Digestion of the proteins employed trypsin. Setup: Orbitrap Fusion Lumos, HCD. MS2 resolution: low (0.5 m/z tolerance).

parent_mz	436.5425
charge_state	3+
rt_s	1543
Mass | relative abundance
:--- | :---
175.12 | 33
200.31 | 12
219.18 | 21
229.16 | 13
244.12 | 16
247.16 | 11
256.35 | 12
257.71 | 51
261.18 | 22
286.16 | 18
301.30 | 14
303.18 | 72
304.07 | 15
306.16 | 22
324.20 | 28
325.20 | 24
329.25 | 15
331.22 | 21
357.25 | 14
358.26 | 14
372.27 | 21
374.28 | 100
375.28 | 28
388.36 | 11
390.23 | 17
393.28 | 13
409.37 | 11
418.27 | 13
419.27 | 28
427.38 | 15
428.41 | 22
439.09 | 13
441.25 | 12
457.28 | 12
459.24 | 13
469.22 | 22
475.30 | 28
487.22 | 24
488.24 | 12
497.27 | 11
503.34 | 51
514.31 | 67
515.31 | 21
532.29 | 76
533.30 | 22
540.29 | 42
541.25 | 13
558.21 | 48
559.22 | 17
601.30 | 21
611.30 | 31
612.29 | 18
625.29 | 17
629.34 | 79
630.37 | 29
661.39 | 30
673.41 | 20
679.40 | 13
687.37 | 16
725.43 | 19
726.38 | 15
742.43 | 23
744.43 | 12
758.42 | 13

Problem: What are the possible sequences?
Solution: EGHYAAFGTAGAR
Chance of being right: 0.99
Could also be: none

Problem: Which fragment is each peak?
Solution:
  175.12 y1
  229.16 y2-NH3
  244.12 b4 2+
  286.16 y3-NH3
  303.18 y3
  306.16 b3-H2O or b6-H2O 2+
  324.20 b3
  357.25 y4-NH3
  374.28 y4
  375.28 y4 iso1
  457.28 y5-H2O
  469.22 b4-H2O
  475.30 y5
  487.22 b4
  503.34 b10 2+
  532.29 y6
  533.30 y6 iso1
  540.29 b5-H2O
  541.25 b5-H2O iso1
  558.21 b5
  559.22 b5 iso1
  611.30 b6-H2O
  629.34 b6
  630.37 b6 iso1
  679.40 y7

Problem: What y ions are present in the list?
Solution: y1, y3, y4, y5, y6 and y7.

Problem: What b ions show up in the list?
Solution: b3, b4, b5, b6 and b10.

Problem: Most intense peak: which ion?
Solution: What appears at m/z 374.28 is y4, namely the last 4 residues (AGAR), charge 1+.